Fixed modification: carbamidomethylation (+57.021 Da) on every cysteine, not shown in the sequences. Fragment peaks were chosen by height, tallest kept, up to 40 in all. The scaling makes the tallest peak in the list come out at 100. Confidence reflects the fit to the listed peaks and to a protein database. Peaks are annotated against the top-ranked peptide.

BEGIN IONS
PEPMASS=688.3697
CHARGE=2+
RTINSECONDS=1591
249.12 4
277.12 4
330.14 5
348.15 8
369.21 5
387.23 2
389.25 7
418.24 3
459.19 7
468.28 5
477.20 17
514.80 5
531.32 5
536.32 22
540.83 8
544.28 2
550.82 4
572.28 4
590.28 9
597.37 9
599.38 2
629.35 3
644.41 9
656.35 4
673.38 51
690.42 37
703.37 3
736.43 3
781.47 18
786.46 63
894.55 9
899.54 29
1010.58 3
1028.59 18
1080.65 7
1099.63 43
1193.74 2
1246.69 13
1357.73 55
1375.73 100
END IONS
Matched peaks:
ion	m/z
y3 +TLR	389.25
y4 +F	536.32
y5 +H	673.38
y6 +L	786.46
y7 +I	899.54
y8 +E	1028.59
y8++	514.80
y9 +A	1099.63
y10 +F	1246.69
b2 +EF	277.12
b3 +A	348.15
b4 +E	477.20
b5 +I	590.28
b6 +L	703.37
y5-NH3	656.35
y8-H2O	1010.58
b3-H2O	330.14
b4-H2O	459.19
a2	249.12
prec	1375.73
Candidate: EFAEILHFTLR (confidence 99%)
PTMs: none; Formula: C65H98N16O17; Error: -3.4 ppm; Matched intensity: 68%; Bonds covered: 8 of 10; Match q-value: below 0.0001; Protein's organism: Mus musculus; Order not fixed by the main ion series: T9-R11

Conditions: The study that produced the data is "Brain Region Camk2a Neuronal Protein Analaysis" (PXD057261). organism=Mus musculus. Conditions of this sample: extract: BONCAT-labelled protein enrichment (DBCO beads). Protease used: trypsin. Acquisition instrument: timsTOF Pro.